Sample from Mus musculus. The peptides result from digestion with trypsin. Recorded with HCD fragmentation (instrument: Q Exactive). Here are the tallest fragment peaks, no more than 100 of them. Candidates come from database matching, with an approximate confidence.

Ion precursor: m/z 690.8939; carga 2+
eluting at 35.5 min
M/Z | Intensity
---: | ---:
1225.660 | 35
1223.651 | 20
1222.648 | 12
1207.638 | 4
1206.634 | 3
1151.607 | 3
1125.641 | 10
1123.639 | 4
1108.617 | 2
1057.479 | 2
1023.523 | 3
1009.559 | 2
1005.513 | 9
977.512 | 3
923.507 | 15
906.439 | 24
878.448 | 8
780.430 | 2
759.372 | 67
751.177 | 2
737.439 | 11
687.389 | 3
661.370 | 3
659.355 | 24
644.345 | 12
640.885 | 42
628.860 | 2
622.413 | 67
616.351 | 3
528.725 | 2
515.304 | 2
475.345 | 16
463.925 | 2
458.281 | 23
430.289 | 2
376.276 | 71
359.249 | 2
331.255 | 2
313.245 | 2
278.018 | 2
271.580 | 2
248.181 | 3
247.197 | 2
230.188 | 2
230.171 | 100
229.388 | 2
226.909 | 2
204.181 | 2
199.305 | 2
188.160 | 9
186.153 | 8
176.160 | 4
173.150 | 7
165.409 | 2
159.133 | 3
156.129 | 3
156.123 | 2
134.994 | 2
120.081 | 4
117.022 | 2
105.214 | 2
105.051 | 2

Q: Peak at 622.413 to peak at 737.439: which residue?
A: The gap comes to 115.026. The residue that fits is aspartate (D), residue mass 115.027.

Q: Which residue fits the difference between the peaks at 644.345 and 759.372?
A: Gap 115.027: aspartate (D), residue mass 115.027.

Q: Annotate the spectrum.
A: 376.276: y1; 475.345: y2; 622.413: y3; 737.439: y4; 923.507: y6; 458.281: b1; 515.304: b2; 644.345: b3; 759.372: b4; 906.439: b5; 1005.513: b6; 359.249: y1-NH3; 430.289: a1; 616.351: a3; 878.448: a5; 977.512: a6; 120.081: imm. F; 230.171: whole tag

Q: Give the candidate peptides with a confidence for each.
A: (tmt)-K(succ)GEDFVK(tmt)
Confidence: 0.90

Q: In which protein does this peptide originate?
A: Malate dehydrogenase, mitochondrial (Mdh2, P08249), residues 329 to 335.

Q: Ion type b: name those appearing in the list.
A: b1, b2, b3, b4, b5 and b6.

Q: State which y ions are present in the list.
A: y1, y2, y3, y4 and y6.

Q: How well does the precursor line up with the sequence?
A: Calc. m/z 690.8924, error +2.2 ppm.